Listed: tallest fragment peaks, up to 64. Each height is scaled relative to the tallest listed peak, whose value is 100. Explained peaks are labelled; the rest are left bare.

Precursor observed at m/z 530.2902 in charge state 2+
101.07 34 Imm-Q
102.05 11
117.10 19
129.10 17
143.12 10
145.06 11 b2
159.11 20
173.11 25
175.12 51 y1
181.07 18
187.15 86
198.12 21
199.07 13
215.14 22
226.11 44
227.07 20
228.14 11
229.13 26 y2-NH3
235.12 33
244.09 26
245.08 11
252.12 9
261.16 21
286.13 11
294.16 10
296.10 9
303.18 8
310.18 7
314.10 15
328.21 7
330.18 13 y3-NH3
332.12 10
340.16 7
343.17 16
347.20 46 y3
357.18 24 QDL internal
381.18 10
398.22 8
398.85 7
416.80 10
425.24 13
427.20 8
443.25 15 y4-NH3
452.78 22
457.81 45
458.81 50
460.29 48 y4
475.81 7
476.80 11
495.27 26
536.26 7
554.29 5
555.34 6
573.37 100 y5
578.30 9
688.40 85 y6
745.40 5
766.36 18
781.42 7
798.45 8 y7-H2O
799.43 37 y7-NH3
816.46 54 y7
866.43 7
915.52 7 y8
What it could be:
* GSVQDLITAR	99%
Mods: none | Chemical formula: C44H78N14O16 | Intensity explained: 41% | Bond coverage: 7 of 9 | From protein: Gamma-glutamyl phosphate reductase (proA, P0C1E0) | Residues: 199-208 | Observed mass: 1058.566 Da | Order taken from the database: G1-S2, T8-A9

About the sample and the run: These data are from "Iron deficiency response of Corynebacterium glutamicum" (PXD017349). The sample under study is from Corynebacterium glutamicum ATCC 13032. The sample: strain: ATCC 13032; genotype: wild type; material: cells; medium: glucose minimal medium; time: late exponential phase; treatment: regular iron; dose: 36 µM iron. enzyme=trypsin. The experiment used TripleTOF 6600 as its mass spectrometer.